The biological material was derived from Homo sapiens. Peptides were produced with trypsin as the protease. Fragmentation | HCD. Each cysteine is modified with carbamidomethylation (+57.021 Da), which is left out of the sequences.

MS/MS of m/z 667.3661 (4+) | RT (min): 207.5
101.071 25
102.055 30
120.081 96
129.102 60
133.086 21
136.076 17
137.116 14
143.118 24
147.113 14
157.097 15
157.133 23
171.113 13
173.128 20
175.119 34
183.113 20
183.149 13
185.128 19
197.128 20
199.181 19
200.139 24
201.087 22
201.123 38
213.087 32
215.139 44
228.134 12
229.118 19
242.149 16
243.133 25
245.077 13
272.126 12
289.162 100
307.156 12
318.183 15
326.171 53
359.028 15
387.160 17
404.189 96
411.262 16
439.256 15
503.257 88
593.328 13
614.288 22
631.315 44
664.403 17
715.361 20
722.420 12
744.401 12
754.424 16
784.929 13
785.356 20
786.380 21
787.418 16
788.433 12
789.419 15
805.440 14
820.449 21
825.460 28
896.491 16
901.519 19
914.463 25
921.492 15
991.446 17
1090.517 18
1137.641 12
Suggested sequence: LPDIFEAQIAGLRGQLEALQVDGGR
Match confidence: almost certain, 99%
Chemical formula: C117H192N34O37
Theoretical neutral mass: 2665.4188 Da
Precursor mass error: +6.2 ppm
Bonds covered: 13 of 24
Source protein: Keratin, type II cytoskeletal 7 (KRT7, P08729)
Position in protein: 137-161
Organism: Homo sapiens
Precursor neutral mass: 2665.435 Da
Peak identities:
imm Q 101.071
imm E 102.055
imm F 120.081
internal GL-CO 143.118
internal IA-CO 157.133
internal GL 171.113
y1 175.119
a2 183.149
internal IA 185.128
internal QV-CO 200.139
internal EA 201.087
internal DI-CO 201.123
internal PD 213.087
internal LE-CO 215.139
internal QV 228.134
internal DI 229.118
internal QI 242.149
internal LE 243.133
internal VDG 272.126
y3 289.162
y6-H2O²⁺ 307.156
b3 326.171
y4-NH3 387.160
y4 404.189
a4 411.262
b4 439.256
y5 503.257
y6-NH3 614.288
y6 631.315
b6 715.361
y7 744.401
y15²⁺ 784.929
b15²⁺ 805.440
y16²⁺ 820.449
b8 914.463